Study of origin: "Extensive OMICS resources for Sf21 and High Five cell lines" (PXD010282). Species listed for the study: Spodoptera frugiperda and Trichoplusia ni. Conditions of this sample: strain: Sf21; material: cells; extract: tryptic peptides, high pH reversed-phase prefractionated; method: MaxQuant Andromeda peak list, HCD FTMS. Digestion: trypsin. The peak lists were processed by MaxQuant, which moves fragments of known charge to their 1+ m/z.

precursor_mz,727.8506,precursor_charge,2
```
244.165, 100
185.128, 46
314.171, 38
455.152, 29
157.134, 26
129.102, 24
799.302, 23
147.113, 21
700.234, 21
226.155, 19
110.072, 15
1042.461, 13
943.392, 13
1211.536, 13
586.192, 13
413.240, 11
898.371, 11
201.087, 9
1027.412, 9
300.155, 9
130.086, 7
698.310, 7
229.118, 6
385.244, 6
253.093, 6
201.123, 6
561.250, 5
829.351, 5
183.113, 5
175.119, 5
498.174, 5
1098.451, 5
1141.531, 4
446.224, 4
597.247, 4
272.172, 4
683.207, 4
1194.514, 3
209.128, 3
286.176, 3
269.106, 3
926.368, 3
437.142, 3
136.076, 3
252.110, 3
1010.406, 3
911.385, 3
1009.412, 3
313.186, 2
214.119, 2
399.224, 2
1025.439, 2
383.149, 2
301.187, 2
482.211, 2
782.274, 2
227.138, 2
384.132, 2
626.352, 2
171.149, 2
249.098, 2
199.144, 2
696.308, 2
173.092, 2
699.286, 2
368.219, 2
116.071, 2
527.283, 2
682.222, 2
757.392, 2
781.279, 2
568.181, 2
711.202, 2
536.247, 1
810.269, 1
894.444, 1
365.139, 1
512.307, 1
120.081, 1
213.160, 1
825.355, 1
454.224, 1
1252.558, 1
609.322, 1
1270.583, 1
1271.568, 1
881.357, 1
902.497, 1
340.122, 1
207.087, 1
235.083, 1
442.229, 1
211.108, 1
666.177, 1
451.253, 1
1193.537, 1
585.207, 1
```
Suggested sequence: LAEVVNMHDSDPK
Reliability: 99%
Formula: C61H99N17O22S; Precursor error: -0.3 ppm; Matched intensity: 75%; Backbone bonds with an ion: 10 of 12
Identified fragments:
244.165 → y2
185.128 → b2
314.171 → b3
455.152 → int. HDSD
157.134 → a2
129.102 → y1-18
147.113 → y1
226.155 → y2-18
110.072 → H immonium
1042.461 → y9
943.392 → y8
1211.536 → b11
413.240 → b4
201.087 → int. AE
300.155 → int. AEV
130.086 → y1-17
698.310 → y6
229.118 → int. EV
385.244 → a4
253.093 → int. HD
201.123 → int. EV-28
561.250 → y5
829.351 → y7
498.174 → int. NMHD
1141.531 → y10
446.224 → y4
1194.514 → b11-17
286.176 → a3
269.106 → int. MH
926.368 → y8-17
313.186 → int. VVN
214.119 → int. VN
399.224 → int. AEVV
1025.439 → y9-17
383.149 → int. NMH
227.138 → y2-17
384.132 → int. MHD
626.352 → b6
171.149 → int. VV-28
199.144 → int. VV
173.092 → int. AE-28
757.392 → b7
894.444 → b8
512.307 → b5
1252.558 → y11-18
609.322 → b6-17
1270.583 → y11
340.122 → int. HDS
442.229 → int. EVVN
211.108 → int. EV-18